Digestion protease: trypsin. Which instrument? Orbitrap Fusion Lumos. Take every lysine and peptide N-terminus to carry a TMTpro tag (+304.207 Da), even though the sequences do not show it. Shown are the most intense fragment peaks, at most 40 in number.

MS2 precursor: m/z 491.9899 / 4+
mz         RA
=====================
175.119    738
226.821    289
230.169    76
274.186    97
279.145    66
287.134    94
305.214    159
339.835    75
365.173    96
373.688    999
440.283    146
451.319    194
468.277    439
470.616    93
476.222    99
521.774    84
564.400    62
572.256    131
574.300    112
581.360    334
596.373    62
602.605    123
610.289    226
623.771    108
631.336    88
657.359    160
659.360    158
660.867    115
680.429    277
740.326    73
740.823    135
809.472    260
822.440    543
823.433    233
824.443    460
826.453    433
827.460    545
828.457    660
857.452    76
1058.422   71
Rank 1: YYAMDRDNRWDR
Confidence in the match: good, 95%
Not ruled out: none
Mods: only the fixed ones | Calculated mass: 1963.9284 Da | Observed mass: 1963.930 Da
Annotated peaks: 175.119 y1, 305.214 tag ion, 339.835 y7+++, 365.173 y5-NH3++, 373.688 y5++, 440.283 a1, 468.277 b1, 476.222 y3, 572.256 internal-DNRW, 610.289 b7++, 623.771 y9-NH3++, 631.336 b2, 740.326 y11-H2O++, 740.823 y11-NH3++